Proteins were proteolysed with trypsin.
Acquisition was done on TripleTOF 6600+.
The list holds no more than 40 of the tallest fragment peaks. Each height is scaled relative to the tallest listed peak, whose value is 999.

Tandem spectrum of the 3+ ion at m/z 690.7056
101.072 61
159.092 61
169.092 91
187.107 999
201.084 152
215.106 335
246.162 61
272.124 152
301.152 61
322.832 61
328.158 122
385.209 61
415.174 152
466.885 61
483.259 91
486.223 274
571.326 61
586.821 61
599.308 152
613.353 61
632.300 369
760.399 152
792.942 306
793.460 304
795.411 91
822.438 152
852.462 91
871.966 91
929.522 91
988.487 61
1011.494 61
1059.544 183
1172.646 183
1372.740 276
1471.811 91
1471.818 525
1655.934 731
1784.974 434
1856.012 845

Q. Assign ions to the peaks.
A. y(6) 632.300 | y(7) 760.399 | y(9) 988.487 | y(10) 1059.544 | y(11) 1172.646 | y(11)++ 586.821 | y(13) 1372.740 | y(14) 1471.811 | y(15)++ 792.942 | y(16) 1655.934 | y(17) 1784.974 | y(18) 1856.012 | b(2) 215.106 | b(4) 415.174 | b(5) 486.223 | b(6) 599.308 | a(2) 187.107 | internal AEA 272.124 | internal AEAI 385.209

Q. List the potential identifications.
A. DVAEAIVSILADLKGAEEAR
Chance of being right: 99%

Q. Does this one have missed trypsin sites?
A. The chain stayed uncut after K14, which makes 1.

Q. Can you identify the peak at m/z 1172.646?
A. The ion y(11) accounts for m/z 1172.646: the last 11 residues (LADLKGAEEAR), charge 1+.